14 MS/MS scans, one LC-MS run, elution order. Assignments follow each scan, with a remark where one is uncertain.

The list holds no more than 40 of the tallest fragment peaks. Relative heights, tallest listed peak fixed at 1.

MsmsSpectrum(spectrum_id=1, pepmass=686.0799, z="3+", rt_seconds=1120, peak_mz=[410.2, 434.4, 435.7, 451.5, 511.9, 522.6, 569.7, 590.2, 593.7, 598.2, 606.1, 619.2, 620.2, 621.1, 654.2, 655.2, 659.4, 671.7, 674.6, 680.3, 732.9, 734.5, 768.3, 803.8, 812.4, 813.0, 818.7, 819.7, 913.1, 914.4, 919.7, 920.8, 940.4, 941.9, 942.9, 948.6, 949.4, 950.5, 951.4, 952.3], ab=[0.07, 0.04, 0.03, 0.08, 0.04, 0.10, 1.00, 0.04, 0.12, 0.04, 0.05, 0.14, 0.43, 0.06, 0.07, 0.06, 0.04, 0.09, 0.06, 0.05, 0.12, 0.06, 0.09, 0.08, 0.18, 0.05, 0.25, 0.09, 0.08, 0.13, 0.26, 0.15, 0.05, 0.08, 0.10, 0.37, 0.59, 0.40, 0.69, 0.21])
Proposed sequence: [+304.2071]-EGVK[+304.2071]DTPQAAK[+304.2071] [99%]
Intensity explained: 45% | Cleavages seen: 7 of 10 | Organism: Homo sapiens
Peaks accounted for: 451.5 (y1 +K[+304.2071]) | 522.6 (y2 +A) | 593.7 (y3 +A) | 818.7 (y5 +PQ) | 410.2 (y5²⁺) | 919.7 (y6 +T) | 812.4 (y10²⁺) | 511.9 (b4²⁺) | 569.7 (b5²⁺ +D) | 620.2 (b6²⁺ +T) | 732.9 (b8²⁺ +PQ) | 768.3 (b9²⁺ +A) | 819.7 (y5 iso1) | 920.8 (y6 iso1)

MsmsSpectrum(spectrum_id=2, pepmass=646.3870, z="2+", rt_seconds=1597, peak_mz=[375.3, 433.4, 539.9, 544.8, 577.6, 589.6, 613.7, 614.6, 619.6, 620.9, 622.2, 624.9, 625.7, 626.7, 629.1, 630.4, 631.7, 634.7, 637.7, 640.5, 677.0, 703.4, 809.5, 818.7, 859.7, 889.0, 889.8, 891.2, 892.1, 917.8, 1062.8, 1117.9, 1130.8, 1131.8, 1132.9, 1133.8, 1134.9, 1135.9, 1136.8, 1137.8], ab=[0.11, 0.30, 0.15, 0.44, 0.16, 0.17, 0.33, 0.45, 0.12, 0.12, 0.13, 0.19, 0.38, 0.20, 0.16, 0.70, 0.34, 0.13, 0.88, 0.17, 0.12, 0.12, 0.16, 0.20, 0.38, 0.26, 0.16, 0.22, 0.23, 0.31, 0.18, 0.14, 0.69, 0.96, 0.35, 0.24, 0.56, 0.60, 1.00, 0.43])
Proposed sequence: [+304.2071]-QGVTQVLSR [95%]
Intensity explained: 20% | Cleavages seen: 5 of 8 | Organism: Homo sapiens
Peaks accounted for: 375.3 (y3 +LSR) | 703.4 (y6 +TQV) | 859.7 (y8 +GV) | 433.4 (b1 +[+304.2071]-Q) | 589.6 (b3 +GV) | 818.7 (b5 +TQ) | 917.8 (b6 +V) | 1117.9 (b8 +LS) | 637.7 (precursor-H2O²⁺)

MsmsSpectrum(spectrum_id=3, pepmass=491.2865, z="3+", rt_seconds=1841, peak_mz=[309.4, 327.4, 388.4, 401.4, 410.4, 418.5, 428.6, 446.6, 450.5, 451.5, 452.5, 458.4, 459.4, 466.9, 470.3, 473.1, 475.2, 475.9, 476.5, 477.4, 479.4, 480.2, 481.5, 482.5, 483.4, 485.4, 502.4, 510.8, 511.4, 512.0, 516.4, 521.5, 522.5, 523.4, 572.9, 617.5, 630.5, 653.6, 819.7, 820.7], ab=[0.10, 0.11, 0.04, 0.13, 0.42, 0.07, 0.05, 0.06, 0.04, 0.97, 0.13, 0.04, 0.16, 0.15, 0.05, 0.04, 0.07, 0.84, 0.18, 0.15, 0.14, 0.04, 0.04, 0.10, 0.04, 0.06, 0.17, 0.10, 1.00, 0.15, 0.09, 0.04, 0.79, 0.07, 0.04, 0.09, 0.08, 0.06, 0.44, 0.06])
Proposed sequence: [+304.2071]-LAQSDMAK[+304.2071] [99%]
Intensity explained: 76% | Cleavages seen: 5 of 7 | Organism: Homo sapiens
Peaks accounted for: 451.5 (y1 +K[+304.2071]) | 522.5 (y2 +A) | 653.6 (y3 +M) | 327.4 (y3²⁺) | 428.6 (y5²⁺ +SD) | 418.5 (b1 +[+304.2071]-L) | 617.5 (b3 +AQ) | 309.4 (b3²⁺) | 819.7 (b5 +SD) | 410.4 (b5²⁺) | 475.9 (b6²⁺ +M) | 511.4 (b7²⁺ +A) | 401.4 (b5-H2O²⁺) | 466.9 (b6-H2O²⁺) | 502.4 (b7-H2O²⁺) | 452.5 (y1 iso1) | 523.4 (y2 iso1) | 820.7 (b5 iso1)

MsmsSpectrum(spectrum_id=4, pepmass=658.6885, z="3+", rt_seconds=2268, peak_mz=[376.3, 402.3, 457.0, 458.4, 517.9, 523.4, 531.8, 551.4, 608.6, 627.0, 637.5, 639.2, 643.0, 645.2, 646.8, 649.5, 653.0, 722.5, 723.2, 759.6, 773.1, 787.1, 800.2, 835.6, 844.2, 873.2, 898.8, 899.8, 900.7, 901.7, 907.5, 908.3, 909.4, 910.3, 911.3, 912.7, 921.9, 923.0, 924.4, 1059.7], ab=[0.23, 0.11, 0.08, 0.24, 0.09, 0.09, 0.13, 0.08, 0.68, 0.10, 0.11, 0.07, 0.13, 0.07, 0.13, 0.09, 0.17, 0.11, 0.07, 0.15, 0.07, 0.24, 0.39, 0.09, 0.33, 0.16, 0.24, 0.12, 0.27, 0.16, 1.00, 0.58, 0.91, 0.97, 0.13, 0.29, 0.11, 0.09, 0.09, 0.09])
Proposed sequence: [+304.2071]-APGNDRFPGLNENLR [99%]
Intensity explained: 39% | Cleavages seen: 10 of 14 | Organism: Homo sapiens
Peaks accounted for: 402.3 (y3 +NLR) | 645.2 (y5 +NE) | 912.7 (y8 +PGL) | 457.0 (y8²⁺) | 1059.7 (y9 +F) | 608.6 (y10²⁺ +R) | 723.2 (y12²⁺ +ND) | 800.2 (y14²⁺ +PG) | 376.3 (b1 +[+304.2071]-A) | 759.6 (b5) | 458.4 (b6²⁺ +R) | 531.8 (b7²⁺ +F) | 722.5 (b11²⁺) | 787.1 (b12²⁺ +E) | 844.2 (b13²⁺ +N) | 900.7 (b14²⁺ +L) | 653.0 (precursor-H2O³⁺)

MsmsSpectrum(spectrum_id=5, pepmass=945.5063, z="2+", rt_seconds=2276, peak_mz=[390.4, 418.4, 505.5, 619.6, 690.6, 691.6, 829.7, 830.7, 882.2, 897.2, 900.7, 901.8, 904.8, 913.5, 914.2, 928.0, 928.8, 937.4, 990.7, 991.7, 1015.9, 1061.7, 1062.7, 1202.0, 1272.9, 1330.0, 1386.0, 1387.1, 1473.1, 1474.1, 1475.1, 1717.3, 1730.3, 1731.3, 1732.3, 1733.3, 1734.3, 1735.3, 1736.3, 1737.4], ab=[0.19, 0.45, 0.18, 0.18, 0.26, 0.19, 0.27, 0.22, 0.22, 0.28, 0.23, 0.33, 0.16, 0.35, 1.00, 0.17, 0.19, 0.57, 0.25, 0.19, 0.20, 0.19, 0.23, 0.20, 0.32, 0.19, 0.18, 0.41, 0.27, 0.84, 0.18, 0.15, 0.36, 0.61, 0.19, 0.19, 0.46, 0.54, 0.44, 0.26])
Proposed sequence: [+304.2071]-LSGGPLANGENSNLSR [90%]
Intensity explained: 21% | Cleavages seen: 6 of 15 | Organism: Homo sapiens
Peaks accounted for: 690.6 (y6) | 990.7 (y9 +NGE) | 1061.7 (y10 +A) | 1386.0 (y14) | 418.4 (b1 +[+304.2071]-L) | 505.5 (b2 +S) | 619.6 (b4 +GG) | 829.7 (b6 +PL) | 900.7 (b7 +A) | 390.4 (a1) | 991.7 (y9 iso1)

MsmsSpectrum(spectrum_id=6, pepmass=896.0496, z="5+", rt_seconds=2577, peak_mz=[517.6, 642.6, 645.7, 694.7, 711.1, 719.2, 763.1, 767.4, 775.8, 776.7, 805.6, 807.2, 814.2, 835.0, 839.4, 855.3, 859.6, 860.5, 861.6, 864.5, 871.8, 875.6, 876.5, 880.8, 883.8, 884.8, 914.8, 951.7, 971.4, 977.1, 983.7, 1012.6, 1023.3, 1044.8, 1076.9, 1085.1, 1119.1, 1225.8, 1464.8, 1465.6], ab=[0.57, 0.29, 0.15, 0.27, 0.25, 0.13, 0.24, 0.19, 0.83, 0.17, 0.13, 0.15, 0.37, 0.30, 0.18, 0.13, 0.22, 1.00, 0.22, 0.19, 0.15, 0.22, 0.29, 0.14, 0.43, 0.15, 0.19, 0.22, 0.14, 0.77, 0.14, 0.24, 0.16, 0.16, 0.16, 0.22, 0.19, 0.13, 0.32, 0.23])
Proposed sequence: [+304.2071]-RPPNSVVTQHEPAGQNEK[+304.2071]PVGSFWTTM[+15.9949]AEEDEQR [90%]
Intensity explained: 32% | Cleavages seen: 8 of 33 | Organism: Homo sapiens
Peaks accounted for: 805.6 (y6) | 876.5 (y7 +A) | 1023.3 (y8 +M[+15.9949]) | 642.6 (b9²⁺) | 711.1 (b10²⁺ +H) | 775.8 (b11²⁺ +E) | 859.6 (b13²⁺ +PA) | 860.5 (b18³⁺) | 839.4 (b5-NH3)

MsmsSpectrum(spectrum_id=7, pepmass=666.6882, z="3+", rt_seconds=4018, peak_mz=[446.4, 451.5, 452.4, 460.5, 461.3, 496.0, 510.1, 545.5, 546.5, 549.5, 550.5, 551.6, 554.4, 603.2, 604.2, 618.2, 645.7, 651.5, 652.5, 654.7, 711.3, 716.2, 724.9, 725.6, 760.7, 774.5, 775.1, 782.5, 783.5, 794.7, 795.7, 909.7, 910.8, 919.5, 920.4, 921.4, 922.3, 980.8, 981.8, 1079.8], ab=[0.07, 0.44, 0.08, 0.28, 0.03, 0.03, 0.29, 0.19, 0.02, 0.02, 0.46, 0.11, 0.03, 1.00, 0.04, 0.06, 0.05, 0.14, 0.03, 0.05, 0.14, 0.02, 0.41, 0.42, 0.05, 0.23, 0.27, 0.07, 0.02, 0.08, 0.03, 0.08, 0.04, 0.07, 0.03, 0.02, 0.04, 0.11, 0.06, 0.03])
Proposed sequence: [+304.2071]-AC[+57.0215]DMHVADMLVK[+304.2071] [99%]
Intensity explained: 76% | Cleavages seen: 8 of 11 | Organism: Homo sapiens
Peaks accounted for: 451.5 (y1 +K[+304.2071]) | 550.5 (y2 +V) | 794.7 (y4 +ML) | 909.7 (y5 +D) | 980.8 (y6 +A) | 1079.8 (y7 +V) | 651.5 (b3 +[+304.2071]-AC[+57.0215]D) | 782.5 (b4 +M) | 919.5 (b5 +H) | 460.5 (b5²⁺) | 510.1 (b6²⁺ +V) | 545.5 (b7²⁺ +A) | 603.2 (b8²⁺ +D) | 724.9 (b10²⁺ +ML) | 774.5 (b11²⁺ +V) | 452.4 (y1 iso1) | 551.6 (y2 iso1) | 652.5 (b3 iso1) | 783.5 (b4 iso1) | 795.7 (y4 iso1) | 910.8 (y5 iso1) | 920.4 (b5 iso1) | 981.8 (y6 iso1)

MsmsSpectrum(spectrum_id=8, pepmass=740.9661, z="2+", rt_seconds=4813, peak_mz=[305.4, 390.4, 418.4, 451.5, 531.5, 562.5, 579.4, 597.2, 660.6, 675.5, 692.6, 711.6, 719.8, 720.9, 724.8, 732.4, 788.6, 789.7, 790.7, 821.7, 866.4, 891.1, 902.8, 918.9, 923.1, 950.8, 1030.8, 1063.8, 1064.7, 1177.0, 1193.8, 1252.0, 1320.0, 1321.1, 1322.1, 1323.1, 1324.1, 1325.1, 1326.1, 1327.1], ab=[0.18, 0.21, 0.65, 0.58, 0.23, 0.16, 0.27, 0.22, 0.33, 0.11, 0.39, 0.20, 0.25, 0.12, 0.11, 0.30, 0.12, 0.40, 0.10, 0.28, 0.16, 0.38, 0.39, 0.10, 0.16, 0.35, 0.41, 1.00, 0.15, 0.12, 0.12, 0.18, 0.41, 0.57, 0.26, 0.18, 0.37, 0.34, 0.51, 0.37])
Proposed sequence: [+304.2071]-ILEELQK[+304.2071] [70%] or [+304.2071]-IIEEIQK[+304.2071] [25%]
Peaks accounted for under the best match: 451.5 (y1 +K[+304.2071]) | 579.4 (y2 +Q) | 692.6 (y3 +L) | 821.7 (y4 +E) | 950.8 (y5 +E) | 1063.8 (y6 +L) | 418.4 (b1 +[+304.2071]-I) | 531.5 (b2 +L) | 660.6 (b3 +E) | 789.7 (b4 +E) | 902.8 (b5 +L) | 1030.8 (b6 +Q) | 562.5 (y2-NH3) | 675.5 (y3-NH3) | 390.4 (a1) | 732.4 (precursor-H2O²⁺) | 790.7 (b4 iso1) | 1064.7 (y6 iso1)

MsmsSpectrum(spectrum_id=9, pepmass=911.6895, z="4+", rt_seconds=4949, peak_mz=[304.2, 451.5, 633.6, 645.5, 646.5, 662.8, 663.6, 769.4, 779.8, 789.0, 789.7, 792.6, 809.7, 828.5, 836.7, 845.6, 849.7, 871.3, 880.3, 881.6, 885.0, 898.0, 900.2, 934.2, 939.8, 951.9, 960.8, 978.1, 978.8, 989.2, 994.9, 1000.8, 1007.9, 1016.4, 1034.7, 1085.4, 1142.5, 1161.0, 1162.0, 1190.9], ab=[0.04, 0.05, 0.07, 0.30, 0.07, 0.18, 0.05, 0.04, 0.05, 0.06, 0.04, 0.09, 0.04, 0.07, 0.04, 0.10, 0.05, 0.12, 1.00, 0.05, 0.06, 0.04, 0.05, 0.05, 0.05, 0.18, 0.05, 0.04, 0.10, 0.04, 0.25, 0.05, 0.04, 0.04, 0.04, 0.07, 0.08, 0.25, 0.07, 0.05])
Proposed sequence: [+304.2071]-AYC[+57.0215]EPC[+57.0215]YINTLEQC[+57.0215]NVC[+57.0215]SK[+304.2071]PIMER [90%]
Intensity explained: 30% | Cleavages seen: 8 of 23 | Organism: Homo sapiens
Peaks accounted for: 304.2 (y2 +ER) | 645.5 (y5 +PIM) | 662.8 (y8²⁺ +C[+57.0215]SK[+304.2071]) | 849.7 (y11²⁺ +C[+57.0215]NV) | 978.1 (y13²⁺ +EQ) | 1034.7 (y14²⁺ +L) | 1142.5 (y16²⁺ +NT) | 828.5 (b4) | 845.6 (b11²⁺) | 1161.0 (b16²⁺) | 646.5 (y5 iso1)

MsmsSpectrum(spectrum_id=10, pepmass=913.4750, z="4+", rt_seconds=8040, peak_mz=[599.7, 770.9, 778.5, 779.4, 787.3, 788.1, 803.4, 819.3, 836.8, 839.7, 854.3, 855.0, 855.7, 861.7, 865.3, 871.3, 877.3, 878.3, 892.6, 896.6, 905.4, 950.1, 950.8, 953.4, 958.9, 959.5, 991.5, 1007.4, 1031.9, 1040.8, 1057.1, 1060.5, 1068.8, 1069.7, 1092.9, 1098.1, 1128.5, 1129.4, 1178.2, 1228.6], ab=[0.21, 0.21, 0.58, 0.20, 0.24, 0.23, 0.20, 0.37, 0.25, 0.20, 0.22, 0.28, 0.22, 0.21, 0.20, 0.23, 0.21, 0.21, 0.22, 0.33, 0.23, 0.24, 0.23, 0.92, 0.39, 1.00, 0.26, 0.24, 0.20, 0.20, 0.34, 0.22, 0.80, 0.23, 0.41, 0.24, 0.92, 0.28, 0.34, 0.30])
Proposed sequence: [+304.2071]-DNEDGPQHTVAAVDLLVPGVGELFGGGLREER [90%]
Intensity explained: 17% | Cleavages seen: 5 of 31 | Organism: Homo sapiens
Peaks accounted for: 836.8 (y16²⁺) | 1007.4 (y19²⁺ +DLL) | 1057.1 (y20²⁺ +V) | 958.9 (y28³⁺) | 778.5 (b4) | 1060.5 (b7 +GPQ) | 779.4 (b4 iso1)

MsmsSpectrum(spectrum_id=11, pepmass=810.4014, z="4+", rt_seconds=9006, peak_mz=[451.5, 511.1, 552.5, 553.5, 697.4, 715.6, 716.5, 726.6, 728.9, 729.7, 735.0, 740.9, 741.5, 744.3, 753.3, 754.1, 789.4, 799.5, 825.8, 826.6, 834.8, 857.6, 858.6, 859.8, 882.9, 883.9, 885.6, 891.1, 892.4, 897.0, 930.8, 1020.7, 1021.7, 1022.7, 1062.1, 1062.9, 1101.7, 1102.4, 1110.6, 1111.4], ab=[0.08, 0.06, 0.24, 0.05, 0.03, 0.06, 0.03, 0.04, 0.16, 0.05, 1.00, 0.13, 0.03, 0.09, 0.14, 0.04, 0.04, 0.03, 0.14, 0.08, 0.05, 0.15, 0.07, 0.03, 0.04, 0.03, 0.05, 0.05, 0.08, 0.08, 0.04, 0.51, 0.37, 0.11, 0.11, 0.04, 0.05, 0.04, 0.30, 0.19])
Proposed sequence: [+304.2071]-YEEMYPPEIGDFAFVTDNTYTK[+304.2071] [90%]
Intensity explained: 37% | Cleavages seen: 8 of 21 | Organism: Homo sapiens
Peaks accounted for: 451.5 (y1 +K[+304.2071]) | 552.5 (y2 +T) | 715.6 (y3 +Y) | 930.8 (y5 +NT) | 726.6 (b3 +[+304.2071]-YEE) | 857.6 (b4 +M) | 1020.7 (b5 +Y) | 728.9 (b9²⁺) | 553.5 (y2 iso1) | 716.5 (y3 iso1) | 858.6 (b4 iso1) | 1021.7 (b5 iso1)

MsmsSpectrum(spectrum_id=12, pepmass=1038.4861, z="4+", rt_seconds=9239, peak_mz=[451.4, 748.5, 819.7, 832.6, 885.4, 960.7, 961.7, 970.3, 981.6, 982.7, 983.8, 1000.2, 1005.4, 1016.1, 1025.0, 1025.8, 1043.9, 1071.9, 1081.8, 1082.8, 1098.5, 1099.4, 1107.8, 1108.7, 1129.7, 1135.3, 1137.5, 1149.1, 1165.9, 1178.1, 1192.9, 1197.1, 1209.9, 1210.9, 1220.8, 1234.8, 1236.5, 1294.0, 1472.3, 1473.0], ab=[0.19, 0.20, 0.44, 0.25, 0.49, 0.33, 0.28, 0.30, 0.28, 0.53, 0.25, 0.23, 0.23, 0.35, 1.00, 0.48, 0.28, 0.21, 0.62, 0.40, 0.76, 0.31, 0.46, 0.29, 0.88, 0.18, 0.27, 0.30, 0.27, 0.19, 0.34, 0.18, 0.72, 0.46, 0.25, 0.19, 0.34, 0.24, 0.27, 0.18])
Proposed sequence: [+304.2071]-QWEAYVQGGDQDSSTFPGC[+57.0215]INNATLFQDEINWR [90%]
Intensity explained: 48% | Cleavages seen: 10 of 32 | Organism: Homo sapiens
Peaks accounted for: 832.6 (y6) | 960.7 (y7 +Q) | 1107.8 (y8 +F) | 1220.8 (y9 +L) | 1025.0 (y17²⁺) | 748.5 (b3 +[+304.2071]-QWE) | 819.7 (b4 +A) | 982.7 (b5 +Y) | 1081.8 (b6 +V) | 1129.7 (b18²⁺) | 1043.9 (b16-H2O²⁺) | 1209.9 (b19²⁺ or b7) | 983.8 (b5 iso1) | 1082.8 (b6 iso1) | 1108.7 (y8 iso1)

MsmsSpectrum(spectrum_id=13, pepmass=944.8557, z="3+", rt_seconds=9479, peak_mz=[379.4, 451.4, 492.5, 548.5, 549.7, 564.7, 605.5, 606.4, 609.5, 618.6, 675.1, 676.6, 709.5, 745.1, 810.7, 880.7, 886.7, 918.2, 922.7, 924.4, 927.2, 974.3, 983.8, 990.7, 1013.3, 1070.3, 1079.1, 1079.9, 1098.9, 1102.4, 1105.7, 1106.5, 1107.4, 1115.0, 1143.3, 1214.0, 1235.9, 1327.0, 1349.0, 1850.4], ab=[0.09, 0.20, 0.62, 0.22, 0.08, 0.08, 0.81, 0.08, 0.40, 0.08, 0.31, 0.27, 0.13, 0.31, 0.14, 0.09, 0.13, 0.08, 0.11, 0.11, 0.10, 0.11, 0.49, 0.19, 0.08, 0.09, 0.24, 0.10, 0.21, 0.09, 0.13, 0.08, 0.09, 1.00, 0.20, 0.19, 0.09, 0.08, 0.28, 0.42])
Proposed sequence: [+304.2071]-DLQESISSAISALDDPPLAGPK[+304.2071] [99%]
Intensity explained: 83% | Cleavages seen: 12 of 21 | Organism: Homo sapiens
Peaks accounted for: 451.4 (y1 +K[+304.2071]) | 548.5 (y2 +P) | 605.5 (y3 +G) | 676.6 (y4 +A) | 886.7 (y6 +PL) | 983.8 (y7 +P) | 492.5 (y7²⁺) | 1098.9 (y8 +D) | 1214.0 (y9 +D) | 1327.0 (y10 +L) | 990.7 (b6) | 1235.9 (b9 +SSA) | 618.6 (b9²⁺) | 1349.0 (b10 +I) | 675.1 (b10²⁺) | 810.7 (b13²⁺ +SAL) | 1850.4 (b15 +DD) | 974.3 (b16²⁺ +P) | 1079.1 (b18²⁺ +PL) | 1115.0 (b19²⁺ +A) | 1143.3 (b20²⁺ +G) | 1013.3 (y18-H2O²⁺) | 709.5 (b11-H2O²⁺) | 745.1 (b12-H2O²⁺) | 1070.3 (b18-H2O²⁺) | 1105.7 (b19-H2O²⁺) | 606.4 (y3 iso1)

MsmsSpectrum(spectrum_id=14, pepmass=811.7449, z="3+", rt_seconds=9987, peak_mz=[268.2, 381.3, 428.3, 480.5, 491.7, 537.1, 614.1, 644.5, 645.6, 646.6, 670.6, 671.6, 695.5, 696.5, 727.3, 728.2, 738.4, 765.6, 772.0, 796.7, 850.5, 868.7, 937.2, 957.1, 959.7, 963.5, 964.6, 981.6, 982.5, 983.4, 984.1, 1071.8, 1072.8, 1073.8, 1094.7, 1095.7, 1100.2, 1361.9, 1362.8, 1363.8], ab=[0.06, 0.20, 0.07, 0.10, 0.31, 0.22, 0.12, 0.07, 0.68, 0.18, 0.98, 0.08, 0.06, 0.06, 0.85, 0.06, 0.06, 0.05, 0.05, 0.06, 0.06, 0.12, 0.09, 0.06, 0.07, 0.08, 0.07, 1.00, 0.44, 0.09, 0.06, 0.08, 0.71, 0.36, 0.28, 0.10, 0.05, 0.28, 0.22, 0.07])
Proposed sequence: [+304.2071]-GLGLPGC[+57.0215]IPGLLPENSM[+15.9949]DC[+57.0215]I [90%]
Intensity explained: 79% | Cleavages seen: 7 of 19 | Organism: Homo sapiens
Peaks accounted for: 981.6 (y8) | 1094.7 (y9 +L) | 1361.9 (y12 +PGL) | 645.6 (b4) | 959.7 (b7 +PGC[+57.0215]) | 480.5 (b7²⁺) | 1072.8 (b8 +I) | 537.1 (b8²⁺) | 614.1 (b10²⁺ +PG) | 670.6 (b11²⁺ +L) | 727.3 (b12²⁺ +L) | 1071.8 (b18²⁺) | 738.4 (y6-NH3) | 963.5 (y8-H2O) | 646.6 (b4 iso1) | 982.5 (y8 iso1) | 1073.8 (b8 iso1) | 1095.7 (y9 iso1) | 1362.8 (y12 iso1)

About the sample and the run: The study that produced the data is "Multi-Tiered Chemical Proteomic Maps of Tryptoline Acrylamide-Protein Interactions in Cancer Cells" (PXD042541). Source species: Homo sapiens. Sample details: strain: Ramos; material: cells. Digested with trypsin. Fragmented by CID. Low-resolution MS/MS; allow 0.5 m/z on fragment masses.